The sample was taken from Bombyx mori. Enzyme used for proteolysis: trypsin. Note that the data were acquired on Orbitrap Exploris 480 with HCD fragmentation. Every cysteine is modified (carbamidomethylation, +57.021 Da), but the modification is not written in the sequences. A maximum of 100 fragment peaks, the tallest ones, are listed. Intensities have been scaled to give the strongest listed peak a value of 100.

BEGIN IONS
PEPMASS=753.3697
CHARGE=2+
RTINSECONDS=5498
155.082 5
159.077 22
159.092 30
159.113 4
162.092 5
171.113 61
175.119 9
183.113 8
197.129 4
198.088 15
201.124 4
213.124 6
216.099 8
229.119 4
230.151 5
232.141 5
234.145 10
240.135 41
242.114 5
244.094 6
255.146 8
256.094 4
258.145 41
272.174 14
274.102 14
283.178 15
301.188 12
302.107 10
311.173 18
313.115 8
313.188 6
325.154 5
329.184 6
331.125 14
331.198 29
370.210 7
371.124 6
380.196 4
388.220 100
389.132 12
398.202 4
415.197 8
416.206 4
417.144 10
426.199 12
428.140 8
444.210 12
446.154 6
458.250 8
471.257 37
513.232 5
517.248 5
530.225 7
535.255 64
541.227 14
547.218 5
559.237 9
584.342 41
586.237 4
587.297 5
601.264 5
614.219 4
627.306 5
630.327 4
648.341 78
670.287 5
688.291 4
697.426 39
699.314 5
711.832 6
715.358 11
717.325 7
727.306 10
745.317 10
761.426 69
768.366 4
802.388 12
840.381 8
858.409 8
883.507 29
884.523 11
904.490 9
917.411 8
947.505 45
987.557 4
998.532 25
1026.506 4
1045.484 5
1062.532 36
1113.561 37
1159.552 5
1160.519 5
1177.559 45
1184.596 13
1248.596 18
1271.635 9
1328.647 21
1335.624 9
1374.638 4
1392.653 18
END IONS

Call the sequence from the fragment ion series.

Precursor m/z 753.3697 at 2+ works out to 1504.725 Da neutral mass.

y ions read from the C-terminal end; the starting point is water plus a proton (19.018):
y2 234.145: +215.127 = perhaps K + S (order unknown)
y3 331.198: +97.053 = P
y4 388.220: +57.022 = G
y5 535.255: +147.035 = M(+15.99)
y6 648.341: +113.086 = L/I
y7 761.426: +113.085 = L/I
y8 947.505: +186.079 = W
y9 1062.532: +115.027 = D
y10 1177.559: +115.027 = D
y11 1248.596: +71.037 = A
y12 1335.624: +87.028 = S
y13 1392.653: +57.029 = G
The last y ion falls 113.08 short of MH+, which corresponds to L/I

b fragments, read from the N-terminus, starting with one proton (1.007):
b2 171.113: +170.106 = perhaps A + V, or G + L/I (order unknown)
b3 258.145: +87.032 = S
b4 329.184: +71.039 = A
b5 444.210: +115.026 = D
b6 559.237: +115.027 = D
b7 745.317: +186.080 = W
b8 858.409: +113.092 = L/I

Result: LGSADDWLLM(ox)GP[215.127], incomplete where a mass is shown. L is written for L/I.

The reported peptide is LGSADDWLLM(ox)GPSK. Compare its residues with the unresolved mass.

215.127 = SK (calculated 215.127)
The peptide's calculated mass is 1504.723 Da.

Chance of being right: 99%
Assigned peaks: y4 (388.220), y6 (648.341), y7 (761.426), y5 (535.255), b2 (171.113), y10 (1177.559), y8 (947.505), b3-H2O (240.135), b3 (258.145), y6-CH4SO (584.342), y7-CH4SO (697.426), y10-CH4SO (1113.561), y5-CH4SO (471.257), y9 (1062.532), imm(W) (159.092), y8-CH4SO (883.507), y3 (331.198), y9-CH4SO (998.532), int. SA (159.077), y13-CH4SO (1328.647), y11 (1248.596), b4-H2O (311.173), y13 (1392.653), int. GSA-H2O (198.088), int. SAD (274.102), b6-H2O (541.227), int. GSAD (331.125), y11-CH4SO (1184.596), a4 (301.188), b5 (444.210), b5-H2O (426.199), int. SADD (389.132), y2 (234.145), b7-H2O (727.306), b7 (745.317), int. DDW (417.144), b6 (559.237), y12-CH4SO (1271.635), y12 (1335.624), int. DWL (415.197), int. GSA (216.099), b8 (858.409), int. DDWL (530.225), a7 (717.325), y4-H2O (370.210), b4 (329.184), y3-H2O (313.188), y5-H2O (517.248), a3 (230.151), int. GP (155.082), y10-H2O (1159.552), int. GPS (242.114), y6-H2O (630.327), int. SAD-H2O (256.094), y13-H2O (1374.638)